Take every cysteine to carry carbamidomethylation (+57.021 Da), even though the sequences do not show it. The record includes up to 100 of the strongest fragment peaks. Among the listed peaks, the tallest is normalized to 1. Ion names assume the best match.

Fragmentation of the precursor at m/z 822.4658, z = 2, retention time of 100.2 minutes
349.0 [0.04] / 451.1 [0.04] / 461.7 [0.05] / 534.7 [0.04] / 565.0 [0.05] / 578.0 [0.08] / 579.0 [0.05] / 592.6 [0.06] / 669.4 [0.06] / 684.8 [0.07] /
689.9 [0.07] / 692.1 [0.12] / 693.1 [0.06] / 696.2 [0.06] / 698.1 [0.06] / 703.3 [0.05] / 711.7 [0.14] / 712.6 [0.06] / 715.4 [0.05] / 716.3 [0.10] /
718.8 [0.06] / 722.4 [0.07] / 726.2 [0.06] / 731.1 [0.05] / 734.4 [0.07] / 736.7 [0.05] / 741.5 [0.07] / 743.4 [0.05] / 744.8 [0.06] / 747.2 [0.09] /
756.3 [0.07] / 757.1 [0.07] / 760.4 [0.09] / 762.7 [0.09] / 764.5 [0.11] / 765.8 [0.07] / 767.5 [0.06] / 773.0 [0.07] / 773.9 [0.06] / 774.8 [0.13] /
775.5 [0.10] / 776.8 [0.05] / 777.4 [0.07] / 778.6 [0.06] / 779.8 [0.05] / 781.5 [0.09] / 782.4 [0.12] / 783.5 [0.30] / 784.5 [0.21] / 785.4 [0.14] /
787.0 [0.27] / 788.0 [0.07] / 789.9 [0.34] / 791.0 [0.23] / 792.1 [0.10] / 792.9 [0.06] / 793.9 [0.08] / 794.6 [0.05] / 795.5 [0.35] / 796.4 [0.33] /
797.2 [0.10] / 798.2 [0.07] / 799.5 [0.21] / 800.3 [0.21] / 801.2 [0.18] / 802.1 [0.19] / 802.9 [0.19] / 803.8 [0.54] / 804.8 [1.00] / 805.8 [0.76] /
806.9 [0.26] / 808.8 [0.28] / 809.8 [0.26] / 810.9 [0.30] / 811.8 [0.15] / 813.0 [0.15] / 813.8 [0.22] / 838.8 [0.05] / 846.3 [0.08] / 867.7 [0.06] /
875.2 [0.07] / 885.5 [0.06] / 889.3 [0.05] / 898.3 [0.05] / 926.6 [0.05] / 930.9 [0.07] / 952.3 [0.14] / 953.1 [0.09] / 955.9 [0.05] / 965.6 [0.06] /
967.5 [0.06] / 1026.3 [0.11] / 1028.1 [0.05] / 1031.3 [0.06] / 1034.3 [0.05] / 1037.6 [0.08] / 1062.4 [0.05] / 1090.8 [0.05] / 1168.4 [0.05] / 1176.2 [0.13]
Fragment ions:
b6: 711.7
precursor-H2O++: 813.8
b6 isotope: 712.6
Putative peptide: LIELLEQINTQTTK - 90%
Chemical formula: C72H126N18O25; Theoretical neutral mass: 1642.9142 Da; Mass error: +1.8 ppm; Matched intensity: 3%; Bond coverage: 1 of 13; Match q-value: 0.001

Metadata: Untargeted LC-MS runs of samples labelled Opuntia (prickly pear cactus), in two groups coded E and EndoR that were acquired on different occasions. Enzymatic digestion was performed using trypsin. Frag. method: CID. Fragment m/z values are accurate only to about 0.5.